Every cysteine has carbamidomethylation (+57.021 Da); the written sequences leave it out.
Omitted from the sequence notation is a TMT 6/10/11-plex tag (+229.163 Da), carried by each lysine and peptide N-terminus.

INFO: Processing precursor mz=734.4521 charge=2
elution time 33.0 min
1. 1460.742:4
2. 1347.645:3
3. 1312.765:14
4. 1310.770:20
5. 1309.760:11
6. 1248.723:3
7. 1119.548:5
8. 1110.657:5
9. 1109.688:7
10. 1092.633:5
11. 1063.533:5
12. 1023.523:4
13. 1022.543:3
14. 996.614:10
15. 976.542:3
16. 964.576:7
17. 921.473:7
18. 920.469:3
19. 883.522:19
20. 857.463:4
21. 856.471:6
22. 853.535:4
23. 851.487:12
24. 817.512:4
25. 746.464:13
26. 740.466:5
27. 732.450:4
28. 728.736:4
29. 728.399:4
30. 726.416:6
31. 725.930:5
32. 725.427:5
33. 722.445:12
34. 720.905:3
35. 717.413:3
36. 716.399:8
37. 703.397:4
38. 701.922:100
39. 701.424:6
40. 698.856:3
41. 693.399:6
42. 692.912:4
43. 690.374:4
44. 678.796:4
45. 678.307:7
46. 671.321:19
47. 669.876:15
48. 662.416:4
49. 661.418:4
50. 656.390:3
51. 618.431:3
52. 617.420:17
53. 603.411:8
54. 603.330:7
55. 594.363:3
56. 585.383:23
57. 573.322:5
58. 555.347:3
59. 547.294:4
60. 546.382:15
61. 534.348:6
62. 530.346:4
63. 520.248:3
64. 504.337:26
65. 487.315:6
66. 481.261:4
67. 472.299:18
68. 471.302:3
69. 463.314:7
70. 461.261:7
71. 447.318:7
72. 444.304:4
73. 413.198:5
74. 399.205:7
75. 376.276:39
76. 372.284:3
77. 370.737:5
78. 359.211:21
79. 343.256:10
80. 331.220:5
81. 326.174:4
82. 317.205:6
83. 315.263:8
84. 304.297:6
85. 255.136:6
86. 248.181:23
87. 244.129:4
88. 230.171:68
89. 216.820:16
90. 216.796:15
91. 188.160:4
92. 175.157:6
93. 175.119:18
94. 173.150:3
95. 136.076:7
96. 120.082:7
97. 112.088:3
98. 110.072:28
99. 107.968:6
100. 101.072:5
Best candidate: EILHEIQK (0.99)
Modifications: only the fixed ones | Precursor error: +2.3 ppm | Explained intensity: 37% | Protein match: eIF-2-alpha kinase GCN2 (Eif2ak4, D4A7V9) | Protein positions: 174-181 | Taxon: Rattus norvegicus
Annotated peaks:
230.171 intact tag
376.276 y1
110.072 Imm-H
504.337 y2
585.383 b3
359.211 b1
883.522 y5
472.299 b2
617.420 y3
746.464 y4
851.487 b5
722.445 b4
996.614 y6
964.576 b6
1109.688 y7
487.315 y2-NH3
101.072 Imm-Q
1092.633 b7
725.930 precursor-NH3(2+)
331.220 a1
444.304 a2
555.347 y7(2+)

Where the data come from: Source organism: Rattus norvegicus. The sample: material: adenohypophysis; multiplexed conditions: negative control and GnRH (gonadorelin) treated. Proteolysis was carried out with trypsin. Which instrument and fragmentation? Q Exactive HF and HCD.